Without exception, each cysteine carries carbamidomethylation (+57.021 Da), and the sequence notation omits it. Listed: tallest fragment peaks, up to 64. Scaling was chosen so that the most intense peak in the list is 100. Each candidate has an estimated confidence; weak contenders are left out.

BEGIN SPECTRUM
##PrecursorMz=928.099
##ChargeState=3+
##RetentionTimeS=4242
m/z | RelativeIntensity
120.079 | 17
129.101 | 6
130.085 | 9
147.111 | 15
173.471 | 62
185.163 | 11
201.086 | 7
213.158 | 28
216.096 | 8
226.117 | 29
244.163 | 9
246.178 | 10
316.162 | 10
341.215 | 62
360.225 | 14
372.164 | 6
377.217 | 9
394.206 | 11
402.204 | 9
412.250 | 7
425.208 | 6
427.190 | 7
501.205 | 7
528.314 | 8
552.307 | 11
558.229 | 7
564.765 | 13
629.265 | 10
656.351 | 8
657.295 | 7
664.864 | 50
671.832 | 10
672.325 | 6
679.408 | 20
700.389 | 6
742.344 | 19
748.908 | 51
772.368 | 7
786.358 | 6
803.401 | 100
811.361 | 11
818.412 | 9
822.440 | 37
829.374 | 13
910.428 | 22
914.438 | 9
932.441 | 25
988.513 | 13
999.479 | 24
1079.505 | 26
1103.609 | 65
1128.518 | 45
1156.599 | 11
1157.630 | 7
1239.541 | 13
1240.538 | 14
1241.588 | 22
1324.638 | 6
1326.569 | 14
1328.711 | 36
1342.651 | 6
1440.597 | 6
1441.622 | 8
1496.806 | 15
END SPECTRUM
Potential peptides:
  AYHEQLSVAEITNSCFEPSNQMVK [secure]
Modifications: only the fixed ones; Calculated monoisotopic mass: 2781.2738 Da; Bond coverage: 16 of 23; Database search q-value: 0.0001; Measured neutral mass: 2781.275 Da
Fragment ions: [(120.08, "F immonium"), (129.10, "y1-H2O"), (130.09, "y1-NH3"), (147.11, "y1"), (201.09, "int(AE)"), (216.10, "int(TN)"), (246.18, "y2"), (372.16, "b3"), (377.22, "y3"), (402.20, "y7++"), (427.19, "int(PSNQ)"), (501.21, "b4"), (558.23, "int(YHEQ)"), (564.77, "b10++"), (629.27, "b5"), (657.30, "int(PSNQMV)"), (671.83, "b12++"), (742.34, "b6"), (772.37, "b14++"), (803.40, "y7"), (811.36, "b7-H2O"), (829.37, "b7"), (910.43, "b8-H2O"), (914.44, "y8-H2O"), (932.44, "y8"), (999.48, "b9"), (1079.51, "y9"), (1128.52, "b10"), (1239.54, "y10"), (1240.54, "y10 13C"), (1324.64, "b12-H2O"), (1326.57, "y11"), (1342.65, "b12")]

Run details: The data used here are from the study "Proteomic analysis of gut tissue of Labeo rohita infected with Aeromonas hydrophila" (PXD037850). Source species: Labeo rohita. The sample: material: intestine tissue; treatment: vehicle (PBS injection); time: 48 hours post infection. The digesting enzyme was trypsin. Run on Orbitrap Fusion, fragmented with HCD.